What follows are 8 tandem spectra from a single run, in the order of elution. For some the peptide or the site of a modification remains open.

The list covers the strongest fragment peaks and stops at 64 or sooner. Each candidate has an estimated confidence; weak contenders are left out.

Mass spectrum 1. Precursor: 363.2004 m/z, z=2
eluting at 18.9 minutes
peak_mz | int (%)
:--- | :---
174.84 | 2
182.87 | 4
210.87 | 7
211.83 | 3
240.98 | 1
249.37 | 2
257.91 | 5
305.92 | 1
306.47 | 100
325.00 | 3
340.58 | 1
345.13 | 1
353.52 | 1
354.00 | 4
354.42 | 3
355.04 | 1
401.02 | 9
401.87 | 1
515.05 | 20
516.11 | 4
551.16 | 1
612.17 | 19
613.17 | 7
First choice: LPGGPER (0.65)
Ions assigned: 401.02 y3+ | 515.05 y5+ | 257.91 y5++ | 612.17 y6+ | 306.47 y6++ | 210.87 b2+ | 325.00 b4+ | 551.16 b6+ | 182.87 a2+ | 354.00 precursor-H2O++ | 401.87 y3+ 13C | 516.11 y5+ 13C | 613.17 y6+ 13C

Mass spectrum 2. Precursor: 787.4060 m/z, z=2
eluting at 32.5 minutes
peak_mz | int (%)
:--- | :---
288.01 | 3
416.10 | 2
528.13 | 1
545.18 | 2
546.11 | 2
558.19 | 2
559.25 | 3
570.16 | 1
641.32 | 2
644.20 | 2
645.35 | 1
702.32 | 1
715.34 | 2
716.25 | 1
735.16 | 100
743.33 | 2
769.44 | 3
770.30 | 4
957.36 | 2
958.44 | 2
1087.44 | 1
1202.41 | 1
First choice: no confident match

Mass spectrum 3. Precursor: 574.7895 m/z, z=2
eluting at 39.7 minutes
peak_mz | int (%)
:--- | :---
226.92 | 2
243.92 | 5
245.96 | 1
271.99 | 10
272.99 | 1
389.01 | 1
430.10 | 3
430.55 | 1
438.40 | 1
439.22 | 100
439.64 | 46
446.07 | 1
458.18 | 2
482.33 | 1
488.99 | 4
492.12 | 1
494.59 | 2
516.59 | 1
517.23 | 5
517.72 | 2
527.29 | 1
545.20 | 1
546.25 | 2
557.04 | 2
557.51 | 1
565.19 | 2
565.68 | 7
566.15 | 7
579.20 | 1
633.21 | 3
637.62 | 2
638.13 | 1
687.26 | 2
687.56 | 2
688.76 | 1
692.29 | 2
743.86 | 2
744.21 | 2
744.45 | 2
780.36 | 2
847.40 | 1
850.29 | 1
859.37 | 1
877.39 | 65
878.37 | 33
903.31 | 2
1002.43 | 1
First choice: DGVPFSYHVK (0.99)
Mass error: -1.5 ppm
Residues the ladder does not order: S6-K10
Ions assigned: 633.21 y5+ | 780.36 y6+ | 877.39 y7+ | 439.22 y7++ | 488.99 y8++ | 517.23 y9++ | 271.99 b3+ | 243.92 a3+ | 565.68 precursor-H2O++ | 878.37 y7+ 13C

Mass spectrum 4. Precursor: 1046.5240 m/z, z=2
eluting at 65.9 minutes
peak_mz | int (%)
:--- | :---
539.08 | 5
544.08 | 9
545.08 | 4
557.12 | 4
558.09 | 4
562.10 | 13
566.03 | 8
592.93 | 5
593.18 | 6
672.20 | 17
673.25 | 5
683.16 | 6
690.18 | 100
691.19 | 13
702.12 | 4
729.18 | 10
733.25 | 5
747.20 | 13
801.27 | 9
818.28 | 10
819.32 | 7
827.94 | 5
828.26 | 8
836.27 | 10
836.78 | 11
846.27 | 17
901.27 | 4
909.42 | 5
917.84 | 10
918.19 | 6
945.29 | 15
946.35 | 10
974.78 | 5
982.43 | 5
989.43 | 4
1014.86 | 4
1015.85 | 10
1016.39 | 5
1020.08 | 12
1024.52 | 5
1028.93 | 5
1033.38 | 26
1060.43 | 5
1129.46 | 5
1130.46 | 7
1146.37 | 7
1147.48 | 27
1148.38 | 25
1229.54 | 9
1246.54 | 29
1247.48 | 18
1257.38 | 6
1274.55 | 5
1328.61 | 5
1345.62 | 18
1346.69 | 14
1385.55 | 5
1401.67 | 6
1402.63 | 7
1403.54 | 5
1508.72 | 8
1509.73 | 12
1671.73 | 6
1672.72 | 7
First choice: unknown

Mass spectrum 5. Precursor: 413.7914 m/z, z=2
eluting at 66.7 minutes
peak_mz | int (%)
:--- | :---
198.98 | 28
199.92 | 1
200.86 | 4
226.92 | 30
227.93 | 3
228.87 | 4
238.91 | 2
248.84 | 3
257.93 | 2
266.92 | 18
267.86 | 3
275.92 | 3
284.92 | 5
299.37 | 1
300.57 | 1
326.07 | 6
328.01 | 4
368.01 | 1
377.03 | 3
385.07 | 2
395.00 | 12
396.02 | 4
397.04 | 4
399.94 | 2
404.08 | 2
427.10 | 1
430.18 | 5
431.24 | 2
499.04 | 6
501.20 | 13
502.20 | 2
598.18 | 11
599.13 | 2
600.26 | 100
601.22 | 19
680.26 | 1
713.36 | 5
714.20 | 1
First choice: LLVAGLLK (0.85)
Mass error: -0.6 ppm
Residues the ladder does not order: G5-K8
Ions assigned: 430.18 y4+ | 501.20 y5+ | 600.26 y6+ | 713.36 y7+ | 226.92 b2+ | 326.07 b3+ | 198.98 a2+ | 502.20 y5+ 13C | 601.22 y6+ 13C | 714.20 y7+ 13C

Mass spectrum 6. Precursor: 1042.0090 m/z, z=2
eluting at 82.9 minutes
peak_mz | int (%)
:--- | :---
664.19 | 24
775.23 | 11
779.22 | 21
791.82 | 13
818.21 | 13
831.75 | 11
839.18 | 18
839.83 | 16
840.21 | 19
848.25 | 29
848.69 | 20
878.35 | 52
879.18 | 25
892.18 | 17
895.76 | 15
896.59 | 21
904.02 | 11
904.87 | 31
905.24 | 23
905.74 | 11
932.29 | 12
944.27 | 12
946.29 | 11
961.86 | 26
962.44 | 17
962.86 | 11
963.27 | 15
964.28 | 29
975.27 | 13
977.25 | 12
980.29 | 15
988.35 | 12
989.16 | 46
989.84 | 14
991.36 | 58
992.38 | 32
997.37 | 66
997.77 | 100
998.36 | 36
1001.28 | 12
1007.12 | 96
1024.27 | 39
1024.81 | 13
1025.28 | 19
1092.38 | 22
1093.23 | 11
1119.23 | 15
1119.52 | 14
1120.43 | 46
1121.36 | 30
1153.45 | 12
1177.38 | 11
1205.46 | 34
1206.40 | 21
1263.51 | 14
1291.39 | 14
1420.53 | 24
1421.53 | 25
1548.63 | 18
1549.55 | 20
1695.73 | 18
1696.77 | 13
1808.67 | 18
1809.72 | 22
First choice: unidentified

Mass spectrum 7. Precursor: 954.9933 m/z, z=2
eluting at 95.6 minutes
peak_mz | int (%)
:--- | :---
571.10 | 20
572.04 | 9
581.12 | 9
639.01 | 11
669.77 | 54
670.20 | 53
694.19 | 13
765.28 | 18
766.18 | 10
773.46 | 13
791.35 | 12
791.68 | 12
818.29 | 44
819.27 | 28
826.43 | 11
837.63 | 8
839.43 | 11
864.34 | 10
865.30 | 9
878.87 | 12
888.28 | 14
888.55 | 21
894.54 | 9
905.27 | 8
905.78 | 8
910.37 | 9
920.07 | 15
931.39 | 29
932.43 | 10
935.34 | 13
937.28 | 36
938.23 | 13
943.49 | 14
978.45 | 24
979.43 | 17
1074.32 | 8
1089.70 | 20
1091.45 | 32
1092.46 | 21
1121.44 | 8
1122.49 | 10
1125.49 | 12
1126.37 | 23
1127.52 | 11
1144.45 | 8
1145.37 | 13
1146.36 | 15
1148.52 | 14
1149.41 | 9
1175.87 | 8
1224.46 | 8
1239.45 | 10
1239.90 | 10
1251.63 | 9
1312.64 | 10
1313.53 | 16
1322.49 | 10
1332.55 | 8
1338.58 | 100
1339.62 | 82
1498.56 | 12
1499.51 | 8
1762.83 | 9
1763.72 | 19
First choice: unidentified

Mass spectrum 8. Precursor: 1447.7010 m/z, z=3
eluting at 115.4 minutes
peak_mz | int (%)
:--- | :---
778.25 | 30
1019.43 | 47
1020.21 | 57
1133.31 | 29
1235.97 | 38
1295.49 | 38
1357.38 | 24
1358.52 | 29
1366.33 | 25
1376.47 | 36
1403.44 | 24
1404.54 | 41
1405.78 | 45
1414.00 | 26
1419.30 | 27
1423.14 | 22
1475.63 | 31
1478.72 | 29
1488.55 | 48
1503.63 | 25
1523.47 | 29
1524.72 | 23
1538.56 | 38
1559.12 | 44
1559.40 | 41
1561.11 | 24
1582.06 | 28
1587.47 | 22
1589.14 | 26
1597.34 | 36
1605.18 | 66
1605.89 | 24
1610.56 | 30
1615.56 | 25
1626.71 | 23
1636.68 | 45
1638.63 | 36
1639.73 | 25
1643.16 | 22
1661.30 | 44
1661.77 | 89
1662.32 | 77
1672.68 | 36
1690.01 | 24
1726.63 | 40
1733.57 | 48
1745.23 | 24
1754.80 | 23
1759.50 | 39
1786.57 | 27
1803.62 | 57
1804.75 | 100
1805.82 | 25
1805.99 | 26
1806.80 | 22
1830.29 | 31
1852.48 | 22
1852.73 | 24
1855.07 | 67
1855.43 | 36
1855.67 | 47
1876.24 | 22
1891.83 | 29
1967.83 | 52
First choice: not identified

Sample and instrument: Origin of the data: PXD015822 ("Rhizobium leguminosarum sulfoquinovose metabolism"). Organism of origin: Rhizobium cf. leguminosarum. Sample details: material: whole cell lysate; treatment: sulfoquinovose. Enzyme used for proteolysis: trypsin. Mass spectrometer LTQ Orbitrap Elite, fragmentation CID. Low-resolution MS/MS; allow 0.5 m/z on fragment masses.